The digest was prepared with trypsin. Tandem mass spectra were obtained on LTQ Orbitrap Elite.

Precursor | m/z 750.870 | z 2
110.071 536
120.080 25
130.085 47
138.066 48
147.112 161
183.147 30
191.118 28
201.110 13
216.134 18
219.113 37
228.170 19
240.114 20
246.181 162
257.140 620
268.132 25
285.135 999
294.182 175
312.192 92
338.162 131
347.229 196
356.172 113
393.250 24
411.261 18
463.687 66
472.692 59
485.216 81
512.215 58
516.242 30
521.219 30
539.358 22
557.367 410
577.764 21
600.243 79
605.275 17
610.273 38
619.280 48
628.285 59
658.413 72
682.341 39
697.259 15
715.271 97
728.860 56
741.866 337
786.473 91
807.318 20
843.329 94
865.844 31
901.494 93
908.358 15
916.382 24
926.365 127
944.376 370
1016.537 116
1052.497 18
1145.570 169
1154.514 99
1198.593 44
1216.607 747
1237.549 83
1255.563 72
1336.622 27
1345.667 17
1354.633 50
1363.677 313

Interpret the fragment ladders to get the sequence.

Precursor m/z = 750.870, charge = 2+, neutral mass = 1499.725 Da.

y-ion ladder, read starting at the C-terminus, from H2O plus a proton (19.018):
y1 147.112: +128.094 = K
y2 246.181: +99.069 = V
y3 347.229: +101.048 = T
y5 557.367: +210.138 = a gap consistent with L/I + P
y6 658.413: +101.046 = T
y7 786.473: +128.060 = Q
y8 901.494: +115.021 = D
y9 1016.537: +115.043 = D
y10 1145.570: +129.033 = E
y11 1216.607: +71.037 = A
y12 1363.677: +147.070 = F
From the final y ion to the whole peptide (MH+): 137.06 = H

b-ion series, N-terminus onward, starting at 1.007 (a proton):
b2 285.135: +284.128 = a gap consistent with F + H
b3 356.172: +71.037 = A
b4 485.216: +129.044 = E
b5 600.243: +115.027 = D
b6 715.271: +115.028 = D
b7 843.329: +128.058 = Q
b8 944.376: +101.047 = T
b10 1154.514: +210.138 = a gap consistent with L/I + P
b11 1255.563: +101.049 = T
b12 1354.633: +99.070 = V
Remaining mass between the last b ion and MH+ - H2O: 128.09 = K

So far the sequence reads HFAEDDQT[210.138 Da]TVK, with masses in place of the unread parts.

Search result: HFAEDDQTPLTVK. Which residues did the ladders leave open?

210.138 = PL (calculated 210.137)
Peptide mass: 1499.726 Da (calculated).

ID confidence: near certain
Marked peaks:
* 147.11 = y1+
* 246.18 = y2+
* 347.23 = y3+
* 557.37 = y5+
* 658.41 = y6+
* 786.47 = y7+
* 901.49 = y8+
* 1016.54 = y9+
* 1145.57 = y10+
* 1216.61 = y11+
* 1363.68 = y12+
* 682.34 = y12++
* 285.14 = b2+
* 356.17 = b3+
* 485.22 = b4+
* 600.24 = b5+
* 715.27 = b6+
* 843.33 = b7+
* 944.38 = b8+
* 472.69 = b8++
* 521.22 = b9++
* 1154.51 = b10+
* 577.76 = b10++
* 1255.56 = b11+
* 628.29 = b11++
* 1354.63 = b12+
* 130.09 = y1-NH3+
* 228.17 = y2-H2O+
* 539.36 = y5-H2O+
* 1198.59 = y11-H2O+
* 1345.67 = y12-H2O+
* 338.16 = b3-H2O+
* 697.26 = b6-H2O+
* 926.37 = b8-H2O+
* 463.69 = b8-H2O++
* 512.22 = b9-H2O++
* 1237.55 = b11-H2O+
* 619.28 = b11-H2O++
* 1336.62 = b12-H2O+
* 257.14 = a2+
* 916.38 = a8+
* 741.87 = prec-H2O++
* 191.12 = internal FA-CO
* 219.11 = internal FA
* 294.18 = internal TPL-H2O
* 312.19 = internal TPL
* 411.26 = internal PLTV
* 110.07 = Imm-H
* 120.08 = Imm-F